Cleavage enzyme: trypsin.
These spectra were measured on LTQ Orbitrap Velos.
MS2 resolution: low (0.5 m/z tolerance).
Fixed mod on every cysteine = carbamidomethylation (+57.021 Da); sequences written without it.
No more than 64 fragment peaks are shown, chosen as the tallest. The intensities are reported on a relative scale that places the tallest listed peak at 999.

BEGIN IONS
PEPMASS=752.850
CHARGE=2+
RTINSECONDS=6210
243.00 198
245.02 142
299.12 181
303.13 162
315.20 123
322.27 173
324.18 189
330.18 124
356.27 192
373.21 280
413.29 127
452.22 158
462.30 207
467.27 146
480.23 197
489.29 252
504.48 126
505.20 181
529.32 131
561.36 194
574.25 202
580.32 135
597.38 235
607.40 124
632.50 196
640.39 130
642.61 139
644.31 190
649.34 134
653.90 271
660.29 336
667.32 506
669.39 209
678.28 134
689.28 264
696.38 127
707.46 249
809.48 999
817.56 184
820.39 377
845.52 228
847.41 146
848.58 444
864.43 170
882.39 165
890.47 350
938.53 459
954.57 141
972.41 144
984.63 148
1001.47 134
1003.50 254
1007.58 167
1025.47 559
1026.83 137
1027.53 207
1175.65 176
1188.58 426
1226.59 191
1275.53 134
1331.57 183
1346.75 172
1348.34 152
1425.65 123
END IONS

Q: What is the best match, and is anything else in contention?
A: SAASYSEAAYDEIK [99%]

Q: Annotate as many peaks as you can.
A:
- b4-H2O, 299.12
- a5, 452.22
- b5-H2O, 462.30
- b5, 480.23
- y5-H2O, 649.34
- y5, 667.32
- b7-H2O, 678.28
- b7, 696.38
- y7, 809.48
- b9-H2O, 820.39
- y8, 938.53
- b10, 1001.47
- y9, 1025.47
- y10, 1188.58
- y11, 1275.53
- y12, 1346.75

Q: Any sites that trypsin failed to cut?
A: The peptide contains none.